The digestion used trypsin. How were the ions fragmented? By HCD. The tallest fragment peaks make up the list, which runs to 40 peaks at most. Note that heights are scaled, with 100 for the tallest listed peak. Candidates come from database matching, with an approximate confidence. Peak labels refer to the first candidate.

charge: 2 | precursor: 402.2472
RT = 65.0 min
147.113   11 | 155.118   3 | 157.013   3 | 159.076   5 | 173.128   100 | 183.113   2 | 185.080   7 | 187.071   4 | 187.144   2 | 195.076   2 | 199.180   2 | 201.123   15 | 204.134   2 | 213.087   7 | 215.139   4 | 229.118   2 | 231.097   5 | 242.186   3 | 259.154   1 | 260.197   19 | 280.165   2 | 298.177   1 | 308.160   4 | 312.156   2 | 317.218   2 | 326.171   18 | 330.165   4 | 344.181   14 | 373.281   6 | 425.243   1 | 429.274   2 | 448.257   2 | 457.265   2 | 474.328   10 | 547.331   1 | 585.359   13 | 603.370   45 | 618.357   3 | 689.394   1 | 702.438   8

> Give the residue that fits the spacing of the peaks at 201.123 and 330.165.
A difference of 129.042 is observed; it matches glutamate (E), residue mass 129.043.

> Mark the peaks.
173.128 = a2, 603.370 = y5, 260.197 = y2, 326.171 = internal-ETL-H2O, 201.123 = b2, 344.181 = internal-ETL, 585.359 = y5-H2O, 147.113 = y1, 474.328 = y4, 702.438 = y6, 213.087 = internal-ET-H2O, 373.281 = y3, 231.097 = internal-ET, 215.139 = internal-TL, 330.165 = b3, 242.186 = y2-H2O, 457.265 = internal-ETLL, 229.118 = internal-VE, 183.113 = b2-H2O, 187.144 = internal-TL-CO, 312.156 = b3-H2O

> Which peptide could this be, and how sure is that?
TVETLLK
Assignment confidence: 0.99

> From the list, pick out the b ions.
b2 and b3.

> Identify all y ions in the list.
y1, y2, y3, y4, y5 and y6.

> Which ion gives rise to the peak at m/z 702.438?
Ion y6 is the peak at m/z 702.438: the last 6 residues (VETLLK), charge 1+.